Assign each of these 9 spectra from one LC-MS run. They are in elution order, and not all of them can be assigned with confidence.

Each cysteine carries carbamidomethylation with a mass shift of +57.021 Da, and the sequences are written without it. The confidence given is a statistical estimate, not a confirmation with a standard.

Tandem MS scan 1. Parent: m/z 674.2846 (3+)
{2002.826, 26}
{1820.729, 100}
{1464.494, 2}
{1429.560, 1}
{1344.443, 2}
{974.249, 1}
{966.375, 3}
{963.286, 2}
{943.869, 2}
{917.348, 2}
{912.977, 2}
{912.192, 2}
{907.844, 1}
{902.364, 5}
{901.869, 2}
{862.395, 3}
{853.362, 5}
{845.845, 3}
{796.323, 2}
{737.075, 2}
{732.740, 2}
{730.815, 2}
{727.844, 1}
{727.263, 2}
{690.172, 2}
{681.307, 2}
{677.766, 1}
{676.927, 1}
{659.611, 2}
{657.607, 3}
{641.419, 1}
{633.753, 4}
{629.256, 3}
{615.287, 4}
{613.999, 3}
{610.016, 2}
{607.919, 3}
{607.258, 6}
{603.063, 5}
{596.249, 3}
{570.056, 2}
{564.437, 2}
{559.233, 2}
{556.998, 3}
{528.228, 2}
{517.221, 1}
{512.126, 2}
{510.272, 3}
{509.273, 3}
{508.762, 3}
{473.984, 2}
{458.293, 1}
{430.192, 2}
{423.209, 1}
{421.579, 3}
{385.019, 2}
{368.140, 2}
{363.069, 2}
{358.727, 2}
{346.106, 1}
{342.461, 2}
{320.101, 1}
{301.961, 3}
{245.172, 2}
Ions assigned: 1820.729 -> y16, 853.362 -> y15++, 902.364 -> y16-NH3++, 615.287 -> y11-NH3++, 508.762 -> y9++, 681.307 -> y12++, 901.869 -> y16-H2O++, 430.192 -> b4, 796.323 -> y14++, 458.293 -> y4
Candidate sequences:
* TVDNDDDDDGEDKETPLK (90%)
Chemical formula: C80H125N21O40
Backbone bonds with an ion: 6 of 17
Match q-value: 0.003

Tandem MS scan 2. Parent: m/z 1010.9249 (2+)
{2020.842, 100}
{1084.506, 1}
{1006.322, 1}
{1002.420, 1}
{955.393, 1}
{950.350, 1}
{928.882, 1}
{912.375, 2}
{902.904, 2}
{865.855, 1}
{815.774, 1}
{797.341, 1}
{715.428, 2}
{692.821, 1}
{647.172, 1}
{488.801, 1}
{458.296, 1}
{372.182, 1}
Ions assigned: 2020.842 -> parent, 715.428 -> y6, 1002.420 -> parent-NH3++, 458.296 -> y4, 928.882 -> b17-H2O++
Candidate sequences:
* TVDNDDDDDGEDKETPLK (60%)

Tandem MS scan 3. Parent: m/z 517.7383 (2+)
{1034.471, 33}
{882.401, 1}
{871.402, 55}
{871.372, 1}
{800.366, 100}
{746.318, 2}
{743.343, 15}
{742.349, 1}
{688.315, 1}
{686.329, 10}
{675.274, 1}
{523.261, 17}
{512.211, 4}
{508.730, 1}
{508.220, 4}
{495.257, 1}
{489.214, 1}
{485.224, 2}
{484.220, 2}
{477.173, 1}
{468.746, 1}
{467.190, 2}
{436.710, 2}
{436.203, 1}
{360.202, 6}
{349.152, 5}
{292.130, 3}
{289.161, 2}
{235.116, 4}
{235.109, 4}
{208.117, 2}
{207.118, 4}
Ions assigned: 800.366 -> y7, 871.402 -> y8, 1034.471 -> parent, 743.343 -> y6, 235.109 -> b2, 235.116 -> internal-PH, 508.220 -> b5-H2O, 292.130 -> b3, 436.203 -> y8++, 508.730 -> parent-H2O++
Candidate sequences:
* YAGPHSQM(+15.99)K (80%)

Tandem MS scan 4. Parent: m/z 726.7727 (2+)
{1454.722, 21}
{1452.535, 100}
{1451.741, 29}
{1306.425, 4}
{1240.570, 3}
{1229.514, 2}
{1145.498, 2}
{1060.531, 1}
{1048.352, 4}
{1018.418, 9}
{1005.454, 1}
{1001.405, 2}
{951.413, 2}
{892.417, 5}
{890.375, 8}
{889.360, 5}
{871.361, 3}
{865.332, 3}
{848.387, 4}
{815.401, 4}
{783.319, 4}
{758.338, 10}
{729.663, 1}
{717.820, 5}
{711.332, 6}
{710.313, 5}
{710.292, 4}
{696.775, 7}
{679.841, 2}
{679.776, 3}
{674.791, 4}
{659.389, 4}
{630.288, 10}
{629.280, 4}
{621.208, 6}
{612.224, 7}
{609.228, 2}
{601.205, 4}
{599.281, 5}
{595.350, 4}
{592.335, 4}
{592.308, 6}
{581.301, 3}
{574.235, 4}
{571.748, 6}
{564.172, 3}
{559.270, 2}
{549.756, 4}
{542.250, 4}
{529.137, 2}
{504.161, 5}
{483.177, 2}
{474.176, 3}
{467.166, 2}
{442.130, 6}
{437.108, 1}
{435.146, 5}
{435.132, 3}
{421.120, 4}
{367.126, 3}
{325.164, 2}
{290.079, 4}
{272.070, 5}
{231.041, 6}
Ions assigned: 1452.535 -> parent, 758.338 -> y6, 1018.418 -> y8, 889.360 -> y7, 542.250 -> y4, 1306.425 -> b10, 1048.352 -> b8, 629.280 -> y5, 435.132 -> b3, 564.172 -> b4, 871.361 -> y7-H2O, 1001.405 -> y8-NH3
Candidate sequences:
* (-17.03)-QYCEMESHEEK (90%)
Chemical formula: C59H85N15O24S2
Backbone bonds with an ion: 7 of 10
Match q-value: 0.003

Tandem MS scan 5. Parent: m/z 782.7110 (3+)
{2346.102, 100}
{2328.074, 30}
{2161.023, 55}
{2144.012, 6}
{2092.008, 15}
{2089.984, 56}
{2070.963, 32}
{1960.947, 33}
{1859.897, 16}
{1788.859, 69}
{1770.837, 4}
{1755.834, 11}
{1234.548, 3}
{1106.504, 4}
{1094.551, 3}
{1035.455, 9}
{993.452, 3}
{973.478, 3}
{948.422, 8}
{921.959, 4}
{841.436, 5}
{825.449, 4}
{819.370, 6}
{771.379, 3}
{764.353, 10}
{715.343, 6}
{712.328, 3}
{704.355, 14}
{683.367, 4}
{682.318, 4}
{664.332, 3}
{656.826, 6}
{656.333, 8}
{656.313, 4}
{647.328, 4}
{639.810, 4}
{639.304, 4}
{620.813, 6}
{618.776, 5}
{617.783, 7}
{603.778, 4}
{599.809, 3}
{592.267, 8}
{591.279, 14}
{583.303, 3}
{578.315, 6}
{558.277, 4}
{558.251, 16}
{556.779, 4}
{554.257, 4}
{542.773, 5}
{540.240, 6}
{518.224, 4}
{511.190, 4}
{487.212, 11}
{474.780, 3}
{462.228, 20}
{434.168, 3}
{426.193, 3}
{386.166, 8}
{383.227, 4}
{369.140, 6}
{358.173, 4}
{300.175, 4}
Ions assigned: 2346.102 -> parent, 1788.859 -> y16, 2089.984 -> y19, 2161.023 -> y20, 1960.947 -> y18, 462.228 -> y4, 558.251 -> b6, 1859.897 -> y17, 591.279 -> y5, 704.355 -> y6, 1755.834 -> b17, 487.212 -> b5, 764.353 -> b15++, 1035.455 -> y9, 656.333 -> b13++, 386.166 -> b4, 948.422 -> y8, 617.783 -> y11++, 819.370 -> y7, 369.140 -> b4-NH3, 2144.012 -> y20-NH3, 540.240 -> b6-H2O, 620.813 -> b12++, 1106.504 -> y10, 683.367 -> internal-PIKSEQ, 1770.837 -> y16-H2O, 358.173 -> a4, 518.224 -> y9++, 556.779 -> b11++, 383.227 -> internal-TAPI, 647.328 -> b13-H2O++, 1234.548 -> y11, 1094.551 -> b11-H2O, 993.452 -> b19++
Candidate sequences:
* NAAETAPIKSEQASEDLETADR (99%)
Chemical formula: C95H156N28O41
Backbone bonds with an ion: 14 of 21
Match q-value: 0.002

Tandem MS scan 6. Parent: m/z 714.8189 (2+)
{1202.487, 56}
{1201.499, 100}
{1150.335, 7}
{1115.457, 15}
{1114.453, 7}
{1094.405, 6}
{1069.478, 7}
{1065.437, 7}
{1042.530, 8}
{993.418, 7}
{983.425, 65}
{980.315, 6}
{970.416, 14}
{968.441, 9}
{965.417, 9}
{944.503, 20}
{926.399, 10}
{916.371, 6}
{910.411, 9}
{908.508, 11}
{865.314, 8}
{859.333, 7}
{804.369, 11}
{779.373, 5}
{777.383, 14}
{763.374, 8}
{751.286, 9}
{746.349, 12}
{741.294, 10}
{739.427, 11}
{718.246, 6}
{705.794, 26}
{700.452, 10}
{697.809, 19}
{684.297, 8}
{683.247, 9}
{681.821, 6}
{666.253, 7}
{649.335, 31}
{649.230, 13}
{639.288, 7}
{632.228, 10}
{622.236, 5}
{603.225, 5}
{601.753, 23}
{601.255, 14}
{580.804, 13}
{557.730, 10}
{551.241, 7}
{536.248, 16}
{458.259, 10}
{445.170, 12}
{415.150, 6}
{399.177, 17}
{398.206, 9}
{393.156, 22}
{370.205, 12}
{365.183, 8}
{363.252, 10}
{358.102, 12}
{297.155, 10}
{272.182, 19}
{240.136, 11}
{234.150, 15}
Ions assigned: 1201.499 -> y11, 649.335 -> y6, 536.248 -> y5, 601.255 -> y11++, 649.230 -> b6-NH3, 746.349 -> y7-NH3, 445.170 -> b4-NH3, 557.730 -> y10++, 297.155 -> b3-H2O, 910.411 -> y8, 763.374 -> y7, 365.183 -> y3, 666.253 -> b6, 1114.453 -> y10
Candidate sequences:
* NLSM(+15.99)GM(+15.99)NLGNMSK (99%)
Chemical formula: C55H97N17O21S3
Backbone bonds with an ion: 7 of 12
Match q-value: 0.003

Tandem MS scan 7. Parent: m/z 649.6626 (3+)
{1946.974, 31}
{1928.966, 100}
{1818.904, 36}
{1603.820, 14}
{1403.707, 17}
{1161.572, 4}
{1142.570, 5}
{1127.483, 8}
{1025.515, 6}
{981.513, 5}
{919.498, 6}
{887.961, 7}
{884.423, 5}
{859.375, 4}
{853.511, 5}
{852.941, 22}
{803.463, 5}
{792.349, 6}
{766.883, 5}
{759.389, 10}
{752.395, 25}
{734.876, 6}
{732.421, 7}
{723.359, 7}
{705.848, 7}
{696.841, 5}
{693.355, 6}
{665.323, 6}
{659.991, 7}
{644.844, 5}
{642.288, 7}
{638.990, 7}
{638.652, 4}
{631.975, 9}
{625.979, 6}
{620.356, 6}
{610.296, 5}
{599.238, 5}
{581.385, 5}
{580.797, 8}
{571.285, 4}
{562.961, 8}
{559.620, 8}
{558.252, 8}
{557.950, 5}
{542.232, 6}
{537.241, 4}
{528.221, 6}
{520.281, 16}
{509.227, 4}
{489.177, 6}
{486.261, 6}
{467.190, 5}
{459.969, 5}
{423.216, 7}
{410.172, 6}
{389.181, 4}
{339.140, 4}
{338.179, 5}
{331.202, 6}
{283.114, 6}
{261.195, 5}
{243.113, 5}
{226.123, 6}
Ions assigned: 1818.904 -> y16, 1946.974 -> parent, 852.941 -> y15++, 1403.707 -> y12, 520.281 -> y4, 1603.820 -> y14, 580.797 -> y10++, 1127.483 -> b10-NH3, 732.421 -> y6, 705.848 -> b13-NH3++, 693.355 -> y12-H2O++, 243.113 -> b2, 1142.570 -> y10-H2O, 644.844 -> y11++, 803.463 -> y7, 389.181 -> y3-H2O
Candidate sequences:
* QNTTVDKP(+15.99)EDAIVIEMK (95%)
Chemical formula: C82H139N21O31S
Backbone bonds with an ion: 9 of 16
Taxon: Arabidopsis thaliana

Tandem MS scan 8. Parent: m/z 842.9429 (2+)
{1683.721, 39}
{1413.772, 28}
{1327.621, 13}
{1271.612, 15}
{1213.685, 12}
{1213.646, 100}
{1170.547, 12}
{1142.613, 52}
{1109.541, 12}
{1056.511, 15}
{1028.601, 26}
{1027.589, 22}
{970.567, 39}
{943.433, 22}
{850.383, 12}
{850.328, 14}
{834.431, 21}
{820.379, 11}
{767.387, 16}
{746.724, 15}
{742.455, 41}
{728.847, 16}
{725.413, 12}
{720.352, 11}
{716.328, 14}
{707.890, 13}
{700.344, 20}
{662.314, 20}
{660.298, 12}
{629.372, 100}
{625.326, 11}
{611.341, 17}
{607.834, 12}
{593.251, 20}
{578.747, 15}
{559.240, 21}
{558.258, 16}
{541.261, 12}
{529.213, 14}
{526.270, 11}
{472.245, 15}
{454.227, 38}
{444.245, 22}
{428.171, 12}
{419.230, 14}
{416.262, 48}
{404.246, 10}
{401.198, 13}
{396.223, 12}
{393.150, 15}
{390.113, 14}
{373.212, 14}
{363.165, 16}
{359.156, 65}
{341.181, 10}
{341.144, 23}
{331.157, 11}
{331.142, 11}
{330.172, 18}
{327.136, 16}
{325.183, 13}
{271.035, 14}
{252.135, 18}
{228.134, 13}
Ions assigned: 1213.646 -> y11, 629.372 -> y5, 359.156 -> b4, 1142.613 -> y10, 416.262 -> y3, 742.455 -> y6, 970.567 -> y8, 454.227 -> b5-H2O, 1413.772 -> y13, 1028.601 -> y9 13C, 341.144 -> b4-H2O, 444.245 -> a5, 943.433 -> b10, 1027.589 -> y9, 834.431 -> parent-NH3++, 472.245 -> b5, 1056.511 -> b11, 228.134 -> internal-IN, 1170.547 -> b12
Candidate sequences:
* AAESIADGDIINVQIR (99%)
Chemical formula: C71H121N21O26
Backbone bonds with an ion: 10 of 15
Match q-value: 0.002

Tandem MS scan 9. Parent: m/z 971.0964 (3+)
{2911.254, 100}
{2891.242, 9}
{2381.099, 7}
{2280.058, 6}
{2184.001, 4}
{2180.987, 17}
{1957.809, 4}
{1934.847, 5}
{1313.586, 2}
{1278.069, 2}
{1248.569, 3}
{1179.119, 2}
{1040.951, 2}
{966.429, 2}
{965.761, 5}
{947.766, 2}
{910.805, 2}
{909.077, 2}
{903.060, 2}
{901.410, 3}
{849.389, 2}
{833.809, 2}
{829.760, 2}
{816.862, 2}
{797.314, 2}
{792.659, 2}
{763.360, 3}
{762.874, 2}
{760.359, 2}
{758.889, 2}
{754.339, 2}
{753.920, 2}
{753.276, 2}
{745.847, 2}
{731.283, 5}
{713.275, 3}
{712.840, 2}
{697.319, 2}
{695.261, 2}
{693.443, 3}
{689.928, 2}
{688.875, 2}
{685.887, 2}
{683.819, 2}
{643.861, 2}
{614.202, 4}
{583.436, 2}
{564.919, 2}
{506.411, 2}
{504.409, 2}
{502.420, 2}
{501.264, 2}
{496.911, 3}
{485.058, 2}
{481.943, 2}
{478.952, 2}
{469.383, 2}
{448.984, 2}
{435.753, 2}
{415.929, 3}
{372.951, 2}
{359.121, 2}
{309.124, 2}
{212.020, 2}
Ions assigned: 2911.254 -> parent, 2180.987 -> y18, 2381.099 -> y20, 2280.058 -> y19, 731.283 -> b8, 614.202 -> b7-H2O, 763.360 -> y13++, 901.410 -> y15++, 1248.569 -> y21++, 713.275 -> b8-H2O, 909.077 -> y24+++, 359.121 -> b4
Candidate sequences:
* ADDGGDTVTFMFESPTQDKIADFEM(+15.99)K (85%)
Chemical formula: C125H187N29O47S2
Backbone bonds with an ion: 8 of 25
Taxon: Arabidopsis thaliana

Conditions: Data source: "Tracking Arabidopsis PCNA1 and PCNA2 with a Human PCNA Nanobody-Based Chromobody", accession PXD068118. Taxonomy: Arabidopsis thaliana. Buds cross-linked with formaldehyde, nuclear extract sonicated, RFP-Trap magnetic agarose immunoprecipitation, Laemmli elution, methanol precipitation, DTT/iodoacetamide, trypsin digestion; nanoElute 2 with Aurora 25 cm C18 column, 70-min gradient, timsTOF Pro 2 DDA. Experimental condition: material: flower buds; genotype: pPCNA1-PCNA1-TagRFP expressing; treatment: pull-down with RFP-Trap; extract: formaldehyde cross-linked RFP-Trap immunoprecipitate. Digestion protease: trypsin. Acquisition instrument: timsTOF Pro 2.